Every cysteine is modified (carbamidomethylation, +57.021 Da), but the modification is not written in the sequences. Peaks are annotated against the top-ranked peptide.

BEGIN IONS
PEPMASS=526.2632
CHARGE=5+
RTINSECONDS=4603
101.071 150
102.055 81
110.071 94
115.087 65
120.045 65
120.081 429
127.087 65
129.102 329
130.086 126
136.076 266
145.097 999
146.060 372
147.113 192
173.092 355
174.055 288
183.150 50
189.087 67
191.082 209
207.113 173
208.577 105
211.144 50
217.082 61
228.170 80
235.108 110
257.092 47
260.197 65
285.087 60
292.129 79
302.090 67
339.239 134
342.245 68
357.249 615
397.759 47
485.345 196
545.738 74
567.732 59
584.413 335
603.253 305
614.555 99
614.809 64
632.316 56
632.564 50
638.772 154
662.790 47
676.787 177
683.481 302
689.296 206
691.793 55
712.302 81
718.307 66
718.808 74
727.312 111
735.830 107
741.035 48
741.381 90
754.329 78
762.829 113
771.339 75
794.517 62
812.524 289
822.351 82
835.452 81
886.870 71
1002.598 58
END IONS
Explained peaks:
102.055 → E immonium
110.071 → H immonium
120.081 → F immonium
129.102 → y1-H2O
130.086 → y1-NH3
136.076 → Y immonium
145.097 → a2
147.113 → y1
173.092 → b2
183.150 → int(PL-CO)
207.113 → int(AY-CO)
211.144 → int(PL)
228.170 → int(VK)
235.108 → int(AY)
260.197 → y2
292.129 → int(TW(kyn))
339.239 → y3-H2O
342.245 → y6^2
357.249 → y3
397.759 → y7-H2O^2
485.345 → y4
584.413 → y5
683.481 → y6
689.296 → b13^2
741.035 → y19^3
762.829 → b14^2
794.517 → y7-H2O
812.524 → y7
1002.598 → y8
Sequence: TAAYGHFGRDDADFTW(kyn)EVVKPLK
Estimated confidence: 90%
Modifications: oxidation to kynurenine on W16
Elemental formula: C120H175N31O36
Monoisotopic mass: 2626.2816 Da
Error: -0.8 ppm
Matched intensity: 62%
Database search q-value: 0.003
Residues the ladder does not order: T1-A2, A3-Y4, G5-D13

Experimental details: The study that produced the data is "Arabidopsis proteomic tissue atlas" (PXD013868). The sample derives from Arabidopsis thaliana. Conditions of this sample: strain: Columbia-0; genotype: wild type. Digestion of the proteins employed trypsin. MS/MS on Q Exactive HF, fragmentation by HCD.